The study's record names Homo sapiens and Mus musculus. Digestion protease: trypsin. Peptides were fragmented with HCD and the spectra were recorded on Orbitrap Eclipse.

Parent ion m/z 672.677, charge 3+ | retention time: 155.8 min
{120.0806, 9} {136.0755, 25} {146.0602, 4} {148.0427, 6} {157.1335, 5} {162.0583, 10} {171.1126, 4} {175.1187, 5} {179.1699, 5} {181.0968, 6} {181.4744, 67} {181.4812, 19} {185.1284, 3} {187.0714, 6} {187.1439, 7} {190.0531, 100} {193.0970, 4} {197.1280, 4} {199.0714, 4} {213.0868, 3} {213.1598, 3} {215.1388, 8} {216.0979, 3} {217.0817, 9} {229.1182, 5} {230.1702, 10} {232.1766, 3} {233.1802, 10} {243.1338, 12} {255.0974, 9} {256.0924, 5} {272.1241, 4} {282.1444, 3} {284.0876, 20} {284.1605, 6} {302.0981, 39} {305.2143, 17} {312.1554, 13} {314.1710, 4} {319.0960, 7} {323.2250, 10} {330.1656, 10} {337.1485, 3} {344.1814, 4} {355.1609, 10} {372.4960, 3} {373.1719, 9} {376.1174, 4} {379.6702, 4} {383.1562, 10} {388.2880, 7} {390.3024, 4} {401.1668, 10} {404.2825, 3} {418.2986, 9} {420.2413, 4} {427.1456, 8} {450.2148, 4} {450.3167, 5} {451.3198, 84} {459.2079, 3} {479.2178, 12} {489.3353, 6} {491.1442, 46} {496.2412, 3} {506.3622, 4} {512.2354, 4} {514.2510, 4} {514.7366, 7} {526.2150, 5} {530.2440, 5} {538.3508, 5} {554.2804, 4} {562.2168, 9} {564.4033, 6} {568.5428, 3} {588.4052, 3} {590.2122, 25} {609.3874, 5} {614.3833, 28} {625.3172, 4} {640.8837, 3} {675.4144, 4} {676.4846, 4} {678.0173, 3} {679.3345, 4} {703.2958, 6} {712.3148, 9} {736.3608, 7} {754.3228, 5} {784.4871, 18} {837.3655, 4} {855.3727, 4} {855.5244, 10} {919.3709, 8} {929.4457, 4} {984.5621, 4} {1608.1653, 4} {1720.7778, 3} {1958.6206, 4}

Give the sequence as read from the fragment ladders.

The uncharged mass of the precursor at m/z 672.677 (3+) is 2015.009 Da.

y ions: C-terminus first, starting mass water plus a proton (19.018):
y1 451.3198: +432.3020 = K(+304.21)
y2 614.3833: +163.0635 = Y
y4 784.4871: +170.1038 = a mass that would fit A + V, or G + L/I
y5 855.5244: +71.0373 = A
y6 984.5621: +129.0377 = E
Going from the last y ion to the whole peptide (MH+): 1031.45 = a gap, not read here

b series, N-terminal end first, starting from the mass of a proton (1.007):
b1 190.0531: +189.0458 = M(+15.99) with the terminal +42.01
b2 319.0960: +129.0429 = E
b3 376.1174: +57.0214 = G
b4 491.1442: +115.0268 = D
b5 590.2122: +99.0680 = V
b6 703.2958: +113.0836 = L/I
b8 919.3709: +216.0751 = a mass that would fit D + T, or E + S

Across the two ladders, b 919.3709 to the complement of y 984.5621: 113.09 = L/I

So far the sequence reads (ac)-M(ox)EGDVL[gap 216.0751]LEA[gap 170.1038]YK(tmtpro), with masses in place of the unread parts. Each L may be isoleucine.

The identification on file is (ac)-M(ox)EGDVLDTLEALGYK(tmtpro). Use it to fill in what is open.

The gap of 216.0751 is DT, calculated 216.075.
The gap of 170.1038 is LG, calculated 170.106.
The whole peptide comes to 2015.009 Da, against 2015.009 measured.

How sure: almost certain, 99%
Assigned peaks: 136.0755 Y immonium, 162.0583 a1, 190.0531 b1, 255.0974 b2-CH4SO, 272.1241 int(GDV), 284.0876 int(EGD-H2O), 302.0981 int(EGD), 305.2143 whole tag, 312.1554 int(LDT-H2O), 314.1710 int(LEA), 319.0960 b2, 330.1656 int(LDT), 344.1814 int(TLE), 376.1174 b3, 401.1668 int(EGDV), 427.1456 b4-CH4SO, 451.3198 y1, 459.2079 int(DTLE), 491.1442 b4, 526.2150 b5-CH4SO, 562.2168 a5, 590.2122 b5, 614.3833 y2, 703.2958 b6, 754.3228 b7-CH4SO, 784.4871 y4, 855.3727 b8-CH4SO, 855.5244 y5, 919.3709 b8, 984.5621 y6